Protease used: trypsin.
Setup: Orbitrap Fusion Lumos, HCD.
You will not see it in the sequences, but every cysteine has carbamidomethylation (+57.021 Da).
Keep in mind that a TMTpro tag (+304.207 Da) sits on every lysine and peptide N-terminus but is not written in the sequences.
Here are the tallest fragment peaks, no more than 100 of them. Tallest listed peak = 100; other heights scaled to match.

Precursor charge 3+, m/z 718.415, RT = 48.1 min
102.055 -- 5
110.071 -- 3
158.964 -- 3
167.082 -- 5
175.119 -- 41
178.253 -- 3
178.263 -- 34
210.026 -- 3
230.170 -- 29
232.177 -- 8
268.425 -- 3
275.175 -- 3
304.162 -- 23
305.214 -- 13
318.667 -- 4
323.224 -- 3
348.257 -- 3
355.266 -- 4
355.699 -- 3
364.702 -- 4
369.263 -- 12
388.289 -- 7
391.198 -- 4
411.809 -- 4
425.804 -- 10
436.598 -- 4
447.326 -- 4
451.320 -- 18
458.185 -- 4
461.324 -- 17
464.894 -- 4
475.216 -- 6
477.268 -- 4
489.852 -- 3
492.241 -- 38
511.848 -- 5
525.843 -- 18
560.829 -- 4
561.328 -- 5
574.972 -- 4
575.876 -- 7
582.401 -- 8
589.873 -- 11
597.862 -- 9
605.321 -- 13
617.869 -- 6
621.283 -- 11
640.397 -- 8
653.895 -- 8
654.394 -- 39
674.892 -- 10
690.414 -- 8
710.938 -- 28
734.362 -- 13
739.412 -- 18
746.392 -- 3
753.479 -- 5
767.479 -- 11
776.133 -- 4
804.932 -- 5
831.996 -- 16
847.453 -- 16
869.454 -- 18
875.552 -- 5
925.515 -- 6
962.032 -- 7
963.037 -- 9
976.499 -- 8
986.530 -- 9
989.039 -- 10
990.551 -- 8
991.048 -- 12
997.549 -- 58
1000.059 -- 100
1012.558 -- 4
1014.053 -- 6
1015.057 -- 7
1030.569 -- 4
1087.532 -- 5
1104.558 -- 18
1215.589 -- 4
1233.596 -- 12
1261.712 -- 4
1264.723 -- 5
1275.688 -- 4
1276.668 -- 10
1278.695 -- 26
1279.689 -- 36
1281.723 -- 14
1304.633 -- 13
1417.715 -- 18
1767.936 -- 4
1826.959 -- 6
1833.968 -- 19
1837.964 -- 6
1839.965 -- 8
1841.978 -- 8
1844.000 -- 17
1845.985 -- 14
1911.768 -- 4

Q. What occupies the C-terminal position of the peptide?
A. R = arginine.

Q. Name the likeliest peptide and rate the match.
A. {"KLAEQELLDSNER": "90%"}

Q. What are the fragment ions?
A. 102.055 [imm(E)] | 175.119 [y1] | 304.162 [y2] | 305.214 [intact tag] | 369.263 [b1++] | 425.804 [b2++] | 461.324 [b3++] | 525.843 [b4++] | 589.873 [b5++] | 654.394 [b6++] | 710.938 [b7++] | 767.479 [b8++]

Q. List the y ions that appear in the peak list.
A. y1 and y2.

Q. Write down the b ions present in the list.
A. b1, b2, b3, b4, b5, b6, b7 and b8.